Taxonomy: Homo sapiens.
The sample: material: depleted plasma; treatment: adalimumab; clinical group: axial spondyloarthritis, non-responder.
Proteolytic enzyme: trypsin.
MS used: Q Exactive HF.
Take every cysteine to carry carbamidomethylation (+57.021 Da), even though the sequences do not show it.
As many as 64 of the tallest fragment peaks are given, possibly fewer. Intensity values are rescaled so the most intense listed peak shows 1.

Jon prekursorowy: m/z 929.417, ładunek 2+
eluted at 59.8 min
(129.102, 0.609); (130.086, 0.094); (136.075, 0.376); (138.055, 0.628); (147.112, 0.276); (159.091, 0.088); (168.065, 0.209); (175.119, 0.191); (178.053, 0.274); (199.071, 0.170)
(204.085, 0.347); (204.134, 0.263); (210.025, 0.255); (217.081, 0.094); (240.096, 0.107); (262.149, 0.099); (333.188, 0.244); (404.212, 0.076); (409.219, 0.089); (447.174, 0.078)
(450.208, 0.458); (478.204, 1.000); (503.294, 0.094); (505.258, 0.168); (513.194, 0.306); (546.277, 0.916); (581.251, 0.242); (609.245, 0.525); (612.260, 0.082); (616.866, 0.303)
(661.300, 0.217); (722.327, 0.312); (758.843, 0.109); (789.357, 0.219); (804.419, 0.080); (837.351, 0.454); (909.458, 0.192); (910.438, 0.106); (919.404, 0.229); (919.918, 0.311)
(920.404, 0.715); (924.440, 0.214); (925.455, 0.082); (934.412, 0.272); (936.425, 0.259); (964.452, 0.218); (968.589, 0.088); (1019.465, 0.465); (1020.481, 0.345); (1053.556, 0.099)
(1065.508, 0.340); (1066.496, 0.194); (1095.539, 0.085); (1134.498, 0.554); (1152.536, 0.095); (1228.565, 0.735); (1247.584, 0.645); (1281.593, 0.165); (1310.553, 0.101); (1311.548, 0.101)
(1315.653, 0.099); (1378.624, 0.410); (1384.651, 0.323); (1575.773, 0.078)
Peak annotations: {"y1-H2O": 129.102, "y1-NH3": 130.086, "imm. Y": 136.075, "y1": 147.112, "imm. W": 159.091, "b2-H2O": 199.071, "b2": 217.081, "y2": 333.188, "y4": 503.294, "b5-H2O": 513.194, "b6-H2O": 612.260, "y7": 804.419, "p-H2O 2+": 920.404, "y8": 964.452, "y9": 1065.508, "y10": 1228.565, "y12": 1384.651}
Leading candidate: ESEQGVYTCTAQ[Deamidated]GIWK, 0.95
Explained intensity: 28%
Bonds covered: 9 of 15
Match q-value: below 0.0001
Protein match: Complement C1r subcomponent (C1R, P00736)
Location: 421-436
Organism: Homo sapiens
Neutral mass: 1856.819 Da